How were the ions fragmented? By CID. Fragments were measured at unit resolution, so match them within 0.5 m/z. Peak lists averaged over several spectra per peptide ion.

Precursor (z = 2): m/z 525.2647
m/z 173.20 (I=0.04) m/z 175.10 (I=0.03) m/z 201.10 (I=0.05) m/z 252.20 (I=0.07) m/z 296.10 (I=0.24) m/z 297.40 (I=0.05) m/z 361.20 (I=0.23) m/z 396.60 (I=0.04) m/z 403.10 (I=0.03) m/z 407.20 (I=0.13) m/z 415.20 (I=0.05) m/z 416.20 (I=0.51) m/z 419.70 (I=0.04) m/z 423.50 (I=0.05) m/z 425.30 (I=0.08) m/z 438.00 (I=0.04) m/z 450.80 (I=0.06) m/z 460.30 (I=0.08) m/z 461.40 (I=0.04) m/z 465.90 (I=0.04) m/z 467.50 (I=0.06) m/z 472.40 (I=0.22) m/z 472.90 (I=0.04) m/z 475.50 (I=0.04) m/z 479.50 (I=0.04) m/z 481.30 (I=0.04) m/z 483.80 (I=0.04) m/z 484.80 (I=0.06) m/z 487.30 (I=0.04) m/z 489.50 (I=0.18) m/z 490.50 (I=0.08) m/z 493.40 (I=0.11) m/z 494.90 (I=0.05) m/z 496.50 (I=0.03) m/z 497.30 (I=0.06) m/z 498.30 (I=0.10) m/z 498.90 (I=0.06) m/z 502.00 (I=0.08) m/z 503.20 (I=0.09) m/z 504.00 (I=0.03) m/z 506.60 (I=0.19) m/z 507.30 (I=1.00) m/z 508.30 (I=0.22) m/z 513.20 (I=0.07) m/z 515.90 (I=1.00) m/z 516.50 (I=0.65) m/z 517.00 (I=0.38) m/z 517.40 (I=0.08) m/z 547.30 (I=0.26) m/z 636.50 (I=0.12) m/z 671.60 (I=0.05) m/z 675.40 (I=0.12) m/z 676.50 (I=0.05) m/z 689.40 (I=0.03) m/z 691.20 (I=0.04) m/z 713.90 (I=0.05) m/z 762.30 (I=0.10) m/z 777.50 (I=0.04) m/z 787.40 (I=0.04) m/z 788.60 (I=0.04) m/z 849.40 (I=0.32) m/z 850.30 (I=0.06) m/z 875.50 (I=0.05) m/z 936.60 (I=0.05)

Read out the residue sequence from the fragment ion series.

Precursor m/z 525.2647, charge 2+, neutral mass 1048.515 Da.

With water plus a proton (19.018) as the starting point, the y ladder from the C-terminus reads:
y1 175.10: +156.08 = R
y 361.20: +186.10 = a gap consistent with W, or A + D, or E + G, or S + V
y 460.30: +99.10 = V
y 547.30: +87.00 = S
y 675.40: +128.10 = K/Q
y 762.30: +86.90 = S
y 849.40: +87.10 = S
y 936.60: +87.20 = S
Beyond the last y ion, up to the whole peptide (MH+): 112.92 = L/I

Stepping through the b ions from the N-terminus, beginning from a proton (1.007):
b2 201.10: +200.09 = a gap consistent with A + E, or C + P, or L/I + S, or T + V
b 503.20: +302.10 = residues left unassigned
b 689.40: +186.20 = a gap consistent with W, or A + D, or E + G, or S + V
b 875.50: +186.10 = a gap consistent with W, or A + D, or E + G, or S + V
From the end of the b ladder to the whole peptide (MH+, less water): 156.01 = R

The steps fix LSSS(K/Q)SV<186.10>R, where a mass stands for residues that they leave open. I and L are not distinguished.

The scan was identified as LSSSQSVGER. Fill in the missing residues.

186.10: GE, 186.064 by calculation
Calculated mass 1048.515 Da; observed 1048.515 Da.

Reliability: almost certain, 99%
What each peak is:
175.10	y1
361.20	y3
460.30	y4
547.30	y5
675.40	y6
762.30	y7
849.40	y8
425.30	y8^2
936.60	y9
201.10	b2
503.20	b5
689.40	b7
875.50	b9
416.20	y8-18^2
173.20	a2
515.90	precursor-18^2
676.50	y6 isotope
850.30	y8 isotope